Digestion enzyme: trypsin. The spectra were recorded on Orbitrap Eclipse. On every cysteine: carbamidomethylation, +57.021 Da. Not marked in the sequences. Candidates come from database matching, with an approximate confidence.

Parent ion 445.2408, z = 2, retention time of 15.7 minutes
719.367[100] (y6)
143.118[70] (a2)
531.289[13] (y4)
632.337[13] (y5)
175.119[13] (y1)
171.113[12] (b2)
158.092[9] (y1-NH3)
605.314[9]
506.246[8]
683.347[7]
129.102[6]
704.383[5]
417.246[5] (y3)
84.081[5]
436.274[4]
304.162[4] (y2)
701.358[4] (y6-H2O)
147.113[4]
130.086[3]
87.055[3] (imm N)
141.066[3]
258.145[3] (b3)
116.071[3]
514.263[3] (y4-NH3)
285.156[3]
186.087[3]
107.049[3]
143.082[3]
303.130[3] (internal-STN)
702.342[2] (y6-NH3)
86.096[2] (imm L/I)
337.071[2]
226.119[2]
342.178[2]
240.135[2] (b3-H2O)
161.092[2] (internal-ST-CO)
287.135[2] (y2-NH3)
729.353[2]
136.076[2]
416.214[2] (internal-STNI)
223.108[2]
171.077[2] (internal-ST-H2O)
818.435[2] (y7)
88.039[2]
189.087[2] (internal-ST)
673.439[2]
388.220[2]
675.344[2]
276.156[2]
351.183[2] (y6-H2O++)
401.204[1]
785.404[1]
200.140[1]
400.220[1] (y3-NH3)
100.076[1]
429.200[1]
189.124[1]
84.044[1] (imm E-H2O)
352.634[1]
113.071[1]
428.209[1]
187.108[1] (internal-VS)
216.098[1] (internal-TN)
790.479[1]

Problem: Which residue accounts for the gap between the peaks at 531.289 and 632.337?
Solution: Taking the difference yields 101.048, in agreement with threonine (T), residue mass 101.048.

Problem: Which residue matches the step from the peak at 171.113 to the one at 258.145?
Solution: gap=87.032; residue=serine (S); residue mass=87.032

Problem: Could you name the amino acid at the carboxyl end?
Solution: R = arginine.

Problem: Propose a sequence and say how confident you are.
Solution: AVSTNIER (confidence 99%)

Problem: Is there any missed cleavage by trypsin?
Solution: Zero.

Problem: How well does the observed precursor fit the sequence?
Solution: The calculated m/z equals 445.2405; accordingly, the error equals +0.6 ppm.